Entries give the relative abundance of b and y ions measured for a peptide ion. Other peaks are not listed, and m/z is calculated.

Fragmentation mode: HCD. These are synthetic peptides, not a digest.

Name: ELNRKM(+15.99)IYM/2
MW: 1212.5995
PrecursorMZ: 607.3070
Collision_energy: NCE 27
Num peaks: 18
150.0583 18 y1+
243.1339 15 b2+
313.1216 89 y2+
394.7078 15 b6++
426.2057 7 y3+
451.2498 60 b7++
486.2437 9 y7++
513.2780 13 b4+
532.7815 100 b8++
542.7857 20 y8++
573.2411 5 y4+
641.3729 40 b5+
701.3361 7 y5+
788.4083 35 b6+
857.4372 5 y6+
901.4924 62 b7+
971.4801 20 y7+
1064.5558 9 b8+

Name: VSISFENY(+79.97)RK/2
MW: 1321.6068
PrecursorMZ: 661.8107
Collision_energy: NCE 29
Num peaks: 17
147.1128 2 y1+
187.1077 22 b2+
300.1918 2 b3+
387.2238 8 b4+
395.1682 2 y5++
468.7024 17 y6++
512.2184 78 y7++
546.2436 8 y3+
568.7604 79 y8++
612.2764 81 y9++
660.2865 26 y4+
789.3291 25 y5+
936.3975 47 y6+
1023.4296 100 y7+
1136.5135 17 y8+
1176.5085 2 b9+
1223.5457 9 y9+

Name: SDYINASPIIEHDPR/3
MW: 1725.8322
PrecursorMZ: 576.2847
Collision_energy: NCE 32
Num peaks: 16
175.1190 5 y1+
203.0663 9 b2+
272.1717 100 y2+
366.1296 18 b3+
488.7642 7 y8++
524.2576 3 y4+
532.2802 4 y9++
567.7988 2 y10++
624.8202 6 y11++
653.3002 5 y5+
681.3622 2 y12++
766.3842 6 y6+
879.4683 2 y7+
976.5211 15 y8+
1063.5531 3 y9+
1134.5902 1 y10+

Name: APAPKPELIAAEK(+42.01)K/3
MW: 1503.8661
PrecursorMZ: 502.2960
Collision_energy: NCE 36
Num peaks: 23
147.1128 8 y1+
169.0972 57 b2+
240.1343 10 b3+
317.2183 64 y2+
337.1870 6 b4+
402.7343 7 b8++
446.2609 20 y3+
517.2980 50 y4+
520.8030 12 y9++
584.8505 6 y10++
588.3351 100 y5+
633.3768 10 y11++
668.8954 8 y12++
691.3774 11 b7+
701.4192 25 y6+
717.4218 2 y13++
804.4614 36 b8+
814.5033 10 y7+
917.5455 3 b9+
943.5459 6 y8+
1040.5986 59 y9+
1168.6936 3 y10+
1265.7463 2 y11+

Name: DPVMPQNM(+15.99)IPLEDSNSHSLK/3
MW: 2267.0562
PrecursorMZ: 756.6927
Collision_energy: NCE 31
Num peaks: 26
147.1128 12 y1+
213.0870 18 b2+
260.1969 3 y2+
312.1554 51 b3+
347.2289 4 y3+
443.1959 14 b4+
444.2145 3 y8++
484.2878 4 y4+
508.7358 3 y9++
565.2778 4 y10++
571.3198 7 y5+
613.8042 53 y11++
668.3073 5 b6+
685.3628 4 y6+
772.3948 17 y7+
782.3502 12 b7+
864.9147 3 y15++
887.4218 17 y8+
913.4411 27 y16++
929.3856 29 b8+
978.9613 6 y17++
1016.4644 24 y9+
1042.4696 11 b9+
1129.5483 8 y10+
1226.6012 100 y11+
1339.6852 3 y12+

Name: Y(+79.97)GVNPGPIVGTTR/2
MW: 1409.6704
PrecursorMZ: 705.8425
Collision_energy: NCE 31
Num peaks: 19
175.1190 2 y1+
276.1666 2 y2+
301.0584 9 b2+
377.2143 1 y3+
400.1268 12 b3+
400.7349 2 y8++
434.2358 17 y4+
449.2613 22 y9++
506.2827 8 y10++
514.1697 8 b4+
533.3042 11 y5+
611.2225 1 b5+
646.3882 2 y6+
668.2440 2 b6+
743.4410 22 y7+
800.4625 14 y8+
897.5153 100 y9+
977.4492 1 b9+
1011.5582 11 y10+

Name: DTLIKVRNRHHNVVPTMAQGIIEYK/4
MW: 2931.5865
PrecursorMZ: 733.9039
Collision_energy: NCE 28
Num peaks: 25
147.1128 28 y1+
310.1761 28 y2+
439.2187 6 y3+
495.6113 33 b12+++
528.6341 56 b13+++
552.3028 33 y4+
561.6569 61 b14+++
625.8261 28 y11++
627.6904 33 b16+++
665.3868 17 y5+
695.0496 22 b18+++
722.4083 72 y6+
724.8945 22 y13++
742.9133 6 b12++
756.7429 11 b20+++
792.4475 28 b13++
841.9817 100 b14++
850.4669 33 y7+
921.5040 39 y8+
941.0319 50 b16++
1006.5522 33 b17++
1042.0707 28 b18++
1052.5444 6 y9+
1134.6107 17 b20++
1250.6449 22 y11+

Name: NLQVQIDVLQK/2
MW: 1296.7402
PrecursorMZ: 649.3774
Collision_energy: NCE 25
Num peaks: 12
147.1128 31 y1+
228.1343 39 b2+
275.1714 12 y2+
356.1928 79 b3+
388.2554 13 y3+
455.2613 24 b4+
535.8138 17 y9++
602.3508 36 y5+
715.4349 37 y6+
843.4935 65 y7+
942.5618 100 y8+
1070.6205 66 y9+

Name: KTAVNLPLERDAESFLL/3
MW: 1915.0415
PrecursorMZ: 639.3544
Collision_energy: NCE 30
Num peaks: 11
132.1019 36 y1+
245.1860 24 y2+
400.2554 2 b4+
514.2984 2 b5+
619.3486 2 b11++
627.3824 7 b6+
654.8671 2 b12++
719.3884 16 b13++
762.9045 46 b14++
836.4387 100 b15++
892.9807 37 b16++

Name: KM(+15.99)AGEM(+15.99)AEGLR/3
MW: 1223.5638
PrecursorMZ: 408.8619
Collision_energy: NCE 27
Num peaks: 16
175.1190 18 y1+
267.1230 6 b5++
273.1557 2 y5++
276.1376 4 b2+
288.2030 4 y2+
340.6407 36 b6++
345.2245 100 y3+
346.6734 5 y6++
347.1747 10 b3+
404.1962 7 b4+
474.2671 72 y4+
533.2388 64 b5+
545.3042 78 y5+
680.2742 16 b6+
692.3396 2 y6+
751.3113 8 b7+

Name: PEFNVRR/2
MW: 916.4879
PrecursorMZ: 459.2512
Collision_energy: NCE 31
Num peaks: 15
175.1190 75 y1+
227.1026 53 b2+
272.6693 2 y4++
331.2201 4 y2+
346.2036 100 y5++
372.1954 1 b6++
374.1711 7 b3+
410.7249 20 y6++
430.2885 4 y3+
488.2140 7 b4+
544.3314 8 y4+
587.2824 5 b5+
691.3998 23 y5+
743.3835 25 b6+
820.4424 16 y6+

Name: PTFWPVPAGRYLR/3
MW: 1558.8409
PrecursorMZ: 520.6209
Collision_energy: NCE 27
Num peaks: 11
175.1190 2 y1+
199.1077 16 b2+
346.1761 11 b3+
416.7430 5 y7++
466.2773 2 y8++
514.8036 100 y9++
532.2554 6 b4+
607.8433 47 y10++
681.3775 69 y11++
731.9013 40 y12++
832.4788 2 y7+

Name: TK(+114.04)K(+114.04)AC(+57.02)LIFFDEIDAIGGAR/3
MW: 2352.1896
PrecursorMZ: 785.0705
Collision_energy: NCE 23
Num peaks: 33
175.1190 8 y1+
303.1775 16 y3+
344.1928 11 b2+
360.1990 61 y4+
465.7449 16 b6++
473.2831 28 y5+
522.2869 64 b7++
544.3202 29 y6+
582.2882 18 y11++
586.3307 7 b3+
595.8212 66 b8++
655.8224 20 y12++
657.3679 8 b4+
659.3471 100 y7+
669.3553 55 b9++
712.3644 13 y13++
726.8688 34 b10++
772.4312 55 y8+
791.3901 70 b11++
847.9322 46 b12++
848.9218 17 y15++
901.4738 36 y9+
905.4456 22 b13++
930.4825 21 b6+
940.9642 29 b14++
997.5062 33 b15++
1005.5093 12 y17++
1016.5007 83 y10+
1026.0170 8 b16++
1043.5667 40 b7+
1163.5691 59 y11+
1310.6376 54 y12+
1423.7216 7 y13+

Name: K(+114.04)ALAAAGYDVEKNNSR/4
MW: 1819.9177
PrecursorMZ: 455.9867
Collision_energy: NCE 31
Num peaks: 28
175.1190 6 y1+
262.1510 3 y2+
309.6695 4 y5++
314.1823 23 b2+
320.6925 1 b6++
374.1908 7 y6++
376.1939 4 y3+
418.2021 2 y11+++
423.7250 16 y7++
427.2664 37 b3+
481.2385 42 y8++
490.2368 18 y4+
498.3035 33 b4+
562.7702 40 y9++
569.3406 33 b5+
591.2809 100 y10++
618.3318 26 y5+
626.7994 80 y11++
640.3777 3 b6+
662.3180 43 y12++
697.3992 6 b7+
697.8366 25 y13++
747.3744 37 y6+
754.3786 2 y14++
846.4428 15 y7+
961.4697 20 y8+
1124.5331 3 y9+
1181.5546 3 y10+